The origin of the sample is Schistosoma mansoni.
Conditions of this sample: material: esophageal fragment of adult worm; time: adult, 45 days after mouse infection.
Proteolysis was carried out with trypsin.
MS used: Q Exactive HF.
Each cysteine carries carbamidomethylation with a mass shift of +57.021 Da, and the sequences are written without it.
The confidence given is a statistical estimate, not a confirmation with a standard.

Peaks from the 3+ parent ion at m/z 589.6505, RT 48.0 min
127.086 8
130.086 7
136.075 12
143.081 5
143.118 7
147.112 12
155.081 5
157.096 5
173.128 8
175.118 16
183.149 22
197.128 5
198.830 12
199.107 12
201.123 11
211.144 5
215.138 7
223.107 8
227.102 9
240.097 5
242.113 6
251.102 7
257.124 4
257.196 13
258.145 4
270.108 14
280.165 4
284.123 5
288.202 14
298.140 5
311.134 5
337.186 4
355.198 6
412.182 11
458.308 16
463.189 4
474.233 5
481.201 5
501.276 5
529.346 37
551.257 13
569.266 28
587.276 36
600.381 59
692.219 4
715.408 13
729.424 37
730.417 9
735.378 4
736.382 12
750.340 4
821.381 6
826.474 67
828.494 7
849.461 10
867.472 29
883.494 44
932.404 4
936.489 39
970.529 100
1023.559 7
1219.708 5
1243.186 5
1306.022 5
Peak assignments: y1 = 175.118, y4 = 458.308, y5 = 529.346, y6 = 600.381, y7 = 729.424, y8 = 826.474, y9 = 883.494, y10 = 970.529, b2 = 257.124, b6 = 587.276, b2-NH3 = 240.097, b3-NH3 = 311.134, b4-NH3 = 412.182, b6-H2O = 569.266, internal GP-CO = 127.086, internal AA = 143.081, internal GP = 155.081, internal IS-CO = 173.128, internal PI-CO = 183.149, internal PE-CO = 199.107, internal IS = 201.123, internal PI = 211.144, internal PE = 227.102, internal SGP = 242.113, internal ISG = 258.145, internal GPE = 284.123, internal PEA = 298.140, internal PISG = 355.198
Shortlist:
1. QQATSAPISGPEAAALVR (confidence 0.98)
Monoisotopic mass: 1765.9323 Da; Mass error: -1.5 ppm; Bond coverage: 10 of 17